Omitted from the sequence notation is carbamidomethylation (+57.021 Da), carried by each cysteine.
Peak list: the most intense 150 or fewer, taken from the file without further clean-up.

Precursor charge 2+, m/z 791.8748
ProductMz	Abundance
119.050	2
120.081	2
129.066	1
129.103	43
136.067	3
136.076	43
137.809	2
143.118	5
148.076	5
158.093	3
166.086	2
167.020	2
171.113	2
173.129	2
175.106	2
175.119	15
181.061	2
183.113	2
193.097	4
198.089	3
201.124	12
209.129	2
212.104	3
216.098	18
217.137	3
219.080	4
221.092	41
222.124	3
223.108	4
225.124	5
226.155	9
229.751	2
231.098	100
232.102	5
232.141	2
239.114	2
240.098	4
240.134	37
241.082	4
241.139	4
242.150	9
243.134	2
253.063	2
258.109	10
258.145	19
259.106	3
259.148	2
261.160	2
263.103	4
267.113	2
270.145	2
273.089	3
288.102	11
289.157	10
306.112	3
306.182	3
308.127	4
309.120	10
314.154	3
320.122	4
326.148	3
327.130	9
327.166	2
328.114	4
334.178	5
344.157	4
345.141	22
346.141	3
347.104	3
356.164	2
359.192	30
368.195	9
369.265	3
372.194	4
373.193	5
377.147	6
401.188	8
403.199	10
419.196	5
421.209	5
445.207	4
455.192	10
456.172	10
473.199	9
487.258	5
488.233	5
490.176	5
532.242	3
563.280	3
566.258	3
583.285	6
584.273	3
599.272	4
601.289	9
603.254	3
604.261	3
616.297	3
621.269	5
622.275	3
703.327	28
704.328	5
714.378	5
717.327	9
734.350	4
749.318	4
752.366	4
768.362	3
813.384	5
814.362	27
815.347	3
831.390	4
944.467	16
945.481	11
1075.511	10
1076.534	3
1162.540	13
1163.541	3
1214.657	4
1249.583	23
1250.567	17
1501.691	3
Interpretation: YGISSMIQSQEKPD, probability 99%
Formula: C67H107N17O25S | Error: +0.4 ppm | Matched intensity: 65% | Organism: Homo sapiens
Fragment annotation:
immonium Y: 136.076
int(GI-CO): 143.118
int(GI): 171.113
int(IS-CO): 173.129
int(IS-H2O): 183.113
a2: 193.097
int(QS-H2O): 198.089
int(IS): 201.124
int(QS): 216.098
int(SM): 219.080
b2: 221.092
int(KP): 226.155
y2: 231.098
y2 iso1: 232.102
int(QE-H2O): 240.098
int(EK-H2O): 240.134
int(EK-H2O) iso1: 241.139
int(IQ): 242.150
int(QE): 258.109
int(EK): 258.145
int(EK) iso1: 259.148
int(SSM-H2O): 288.102
int(SSM): 306.112
a3: 306.182
int(QSQ-H2O): 326.148
int(SQE-H2O): 327.130
b3: 334.178
int(QSQ): 344.157
int(SQE): 345.141
int(SQE) iso1: 346.141
y3: 359.192
int(MIQ): 373.193
b4-H2O: 403.199
int(ISSM): 419.196
b4: 421.209
int(QSQE): 473.199
y4: 488.233
y5-NH3: 599.272
y5: 616.297
b6-H2O: 621.269
b6-H2O iso1: 622.275
y6: 703.327
y6 iso1: 704.328
b7-H2O: 734.350
b7: 752.366
y7-H2O: 813.384
y7-NH3: 814.362
y7: 831.390
y8: 944.467
y9: 1075.511
y10: 1162.540
y10 iso1: 1163.541
y11: 1249.583

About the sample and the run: The sample was sourced from Homo sapiens. The method of fragmentation was HCD.